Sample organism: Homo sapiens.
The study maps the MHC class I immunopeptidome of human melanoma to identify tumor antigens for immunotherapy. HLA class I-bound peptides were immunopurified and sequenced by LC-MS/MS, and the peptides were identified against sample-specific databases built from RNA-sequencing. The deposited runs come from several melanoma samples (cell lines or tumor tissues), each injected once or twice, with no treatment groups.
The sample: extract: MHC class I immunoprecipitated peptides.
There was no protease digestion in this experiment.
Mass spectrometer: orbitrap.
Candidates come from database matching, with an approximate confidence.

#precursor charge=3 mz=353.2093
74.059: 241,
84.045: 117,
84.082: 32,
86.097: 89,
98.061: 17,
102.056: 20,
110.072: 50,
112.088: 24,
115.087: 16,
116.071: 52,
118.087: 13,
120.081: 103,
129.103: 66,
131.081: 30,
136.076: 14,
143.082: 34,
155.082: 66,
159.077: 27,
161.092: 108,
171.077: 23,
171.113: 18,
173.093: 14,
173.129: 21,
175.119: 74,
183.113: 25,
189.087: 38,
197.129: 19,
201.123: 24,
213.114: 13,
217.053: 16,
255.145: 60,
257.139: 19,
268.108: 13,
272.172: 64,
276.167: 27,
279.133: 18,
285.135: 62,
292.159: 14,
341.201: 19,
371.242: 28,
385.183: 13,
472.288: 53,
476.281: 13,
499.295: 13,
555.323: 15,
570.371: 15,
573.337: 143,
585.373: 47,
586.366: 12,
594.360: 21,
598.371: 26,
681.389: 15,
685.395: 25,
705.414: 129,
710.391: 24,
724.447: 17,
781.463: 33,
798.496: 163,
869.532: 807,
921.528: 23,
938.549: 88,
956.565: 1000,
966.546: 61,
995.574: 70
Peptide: TSAGRITVPR
ID confidence: 99%
Mods: none; Explained intensity: 68%; Backbone bonds with an ion: 8 of 9; Species: Homo sapiens; Order not shown by the fragments: G4-R5
Explained peaks:
- y1, 175.12
- y2, 272.17
- y3, 371.24
- y4, 472.29
- y5, 585.37
- y7, 798.50
- y8, 869.53
- y9, 956.57
- b2, 189.09
- y2-NH3, 255.15
- y6-NH3, 724.45
- y7-NH3, 781.46
- y9-H2O, 938.55
- b2-H2O, 171.08
- a1, 74.06
- a2, 161.09
- internal SA-CO, 131.08
- internal SA, 159.08
- internal TV-CO, 173.13
- internal TV-H2O, 183.11
- internal VP, 197.13
- internal TV, 201.12
- Imm-L/I, 86.10
- Imm-R-NH3, 112.09